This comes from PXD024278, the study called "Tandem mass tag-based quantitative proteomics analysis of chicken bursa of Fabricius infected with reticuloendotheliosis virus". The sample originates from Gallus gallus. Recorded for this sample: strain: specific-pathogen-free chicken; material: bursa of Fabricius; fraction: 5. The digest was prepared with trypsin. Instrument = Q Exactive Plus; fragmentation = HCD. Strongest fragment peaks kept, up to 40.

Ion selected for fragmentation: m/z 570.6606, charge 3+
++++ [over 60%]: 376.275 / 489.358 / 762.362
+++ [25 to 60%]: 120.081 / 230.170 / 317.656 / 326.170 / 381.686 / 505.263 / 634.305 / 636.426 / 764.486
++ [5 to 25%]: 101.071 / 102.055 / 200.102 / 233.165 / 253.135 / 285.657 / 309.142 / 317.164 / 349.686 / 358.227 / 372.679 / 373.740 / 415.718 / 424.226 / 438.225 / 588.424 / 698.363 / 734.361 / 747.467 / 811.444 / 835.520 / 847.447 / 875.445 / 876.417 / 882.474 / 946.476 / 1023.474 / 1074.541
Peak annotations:
376.28 y1 +K[TMT6plex]
489.36 y2 +L
636.43 y3 +F
764.49 y4 +Q
835.52 y5 +A
358.23 b1 +[TMT6plex]-Q
505.26 b2 +M[Oxidation]
634.31 b3 +E
762.36 b4 +Q
875.45 b5 +I
946.48 b6 +A
1074.54 b7 +Q
698.36 b4-CH4SO
811.44 b5-CH4SO
847.45 a5
200.10 AQ internal
101.07 immonium Q
102.06 immonium E
120.08 immonium F
230.17 tag ion
Assignment: [TMT6plex]-QM[Oxidation]EQIAQFLK[TMT6plex] (0.99)
Chemical formula: C71[13C]8H130N16[15N]2O21S | Intensity explained: 72% | Backbone bonds with an ion: 9 of 9 | Neutral mass: 1708.960 Da